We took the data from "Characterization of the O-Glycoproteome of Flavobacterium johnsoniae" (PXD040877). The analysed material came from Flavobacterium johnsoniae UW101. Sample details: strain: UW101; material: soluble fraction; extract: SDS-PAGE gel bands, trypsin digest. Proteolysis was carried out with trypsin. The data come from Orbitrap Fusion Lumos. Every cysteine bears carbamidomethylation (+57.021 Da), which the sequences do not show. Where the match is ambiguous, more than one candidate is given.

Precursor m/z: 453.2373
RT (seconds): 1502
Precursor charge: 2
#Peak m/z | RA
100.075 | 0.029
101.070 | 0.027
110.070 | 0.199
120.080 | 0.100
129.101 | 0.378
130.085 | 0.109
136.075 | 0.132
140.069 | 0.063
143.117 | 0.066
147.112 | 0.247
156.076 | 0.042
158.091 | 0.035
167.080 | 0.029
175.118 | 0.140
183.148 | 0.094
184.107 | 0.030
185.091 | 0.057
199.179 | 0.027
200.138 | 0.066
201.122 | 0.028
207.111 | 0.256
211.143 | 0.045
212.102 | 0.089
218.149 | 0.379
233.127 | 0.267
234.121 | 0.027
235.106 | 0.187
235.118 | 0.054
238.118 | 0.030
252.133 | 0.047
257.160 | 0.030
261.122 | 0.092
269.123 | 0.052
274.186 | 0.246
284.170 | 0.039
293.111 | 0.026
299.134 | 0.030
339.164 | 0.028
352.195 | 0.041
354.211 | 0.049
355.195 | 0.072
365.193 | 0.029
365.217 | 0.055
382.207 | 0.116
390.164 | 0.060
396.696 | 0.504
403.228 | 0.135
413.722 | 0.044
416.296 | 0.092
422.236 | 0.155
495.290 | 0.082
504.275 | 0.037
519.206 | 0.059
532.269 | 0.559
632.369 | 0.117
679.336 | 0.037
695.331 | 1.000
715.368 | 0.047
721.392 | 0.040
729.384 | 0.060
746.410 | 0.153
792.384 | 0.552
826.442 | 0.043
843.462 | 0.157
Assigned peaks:
695.331  y(5)
532.269  y(4)
792.384  y(6)
396.696  y(6)++
233.127  internal-PY-CO
274.186  y(2)
175.118  y(1)
403.228  y(3)
136.075  immonium Y
183.148  a(2)
261.122  internal-PY
390.164  internal-PYE
519.206  internal-PYEE
211.143  b(2)
158.091  y(1)-NH3
257.160  y(2)-NH3
339.164  y(5)-H2O++
293.111  internal-YE
Candidates:
1. IPYEEVR (0.99)
Chemical formula: C41H64N10O13
Theoretical neutral mass: 904.4654 Da
Bonds covered: 6 of 6
Source protein: Candidate alpha-glycosyltransferase Glycosyltransferase family 4 (Fjoh_0299, A5FN87)
Measured neutral mass: 904.460 Da
Stretches of unproven order: none
Probable co-eluting peptide: QTGILPNSELRK, 3+, precursor 452.59. Ions: y(1) 147.112, y(3) 416.296, y(5) 632.369, y(6) 746.410, y(7) 843.462